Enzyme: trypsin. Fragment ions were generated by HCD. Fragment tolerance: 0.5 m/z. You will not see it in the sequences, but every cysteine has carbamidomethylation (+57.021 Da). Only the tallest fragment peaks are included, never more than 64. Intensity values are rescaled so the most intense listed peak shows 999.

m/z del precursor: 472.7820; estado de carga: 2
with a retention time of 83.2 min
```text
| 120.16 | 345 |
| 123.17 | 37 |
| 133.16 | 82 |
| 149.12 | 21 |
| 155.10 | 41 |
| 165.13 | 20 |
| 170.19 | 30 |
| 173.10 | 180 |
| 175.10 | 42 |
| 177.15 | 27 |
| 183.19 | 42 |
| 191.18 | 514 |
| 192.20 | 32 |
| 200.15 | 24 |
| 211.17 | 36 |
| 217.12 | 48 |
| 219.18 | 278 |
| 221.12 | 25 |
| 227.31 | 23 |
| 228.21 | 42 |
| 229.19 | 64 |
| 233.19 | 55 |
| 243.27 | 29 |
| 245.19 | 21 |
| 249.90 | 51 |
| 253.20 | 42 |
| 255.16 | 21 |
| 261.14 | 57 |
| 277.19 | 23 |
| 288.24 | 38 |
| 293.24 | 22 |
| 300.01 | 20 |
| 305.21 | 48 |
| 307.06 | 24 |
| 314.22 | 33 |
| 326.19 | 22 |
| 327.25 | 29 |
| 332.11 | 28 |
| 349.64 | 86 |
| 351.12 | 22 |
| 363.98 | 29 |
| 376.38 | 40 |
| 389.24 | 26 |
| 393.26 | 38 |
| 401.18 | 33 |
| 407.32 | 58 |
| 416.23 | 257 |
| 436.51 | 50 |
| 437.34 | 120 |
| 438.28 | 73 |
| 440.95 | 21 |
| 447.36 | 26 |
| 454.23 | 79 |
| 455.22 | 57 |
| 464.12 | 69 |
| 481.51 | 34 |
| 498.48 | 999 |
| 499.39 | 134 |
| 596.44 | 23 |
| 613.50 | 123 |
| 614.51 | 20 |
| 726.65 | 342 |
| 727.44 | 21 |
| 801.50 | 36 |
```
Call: AFLDPLIR
Estimated confidence: 0.99
Modified residues: none | Error: +0.4 ppm | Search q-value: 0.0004 | Taxon: Deinococcus radiodurans
Identified fragments: 120.16 imm. F, 175.10 y1, 191.18 a2, 219.18 b2, 288.24 y2, 314.22 b3-H2O, 437.34 y7++, 447.36 b4, 498.48 y4, 499.39 y4 M+1, 596.44 y5-NH3, 613.50 y5, 614.51 y5 M+1, 726.65 y6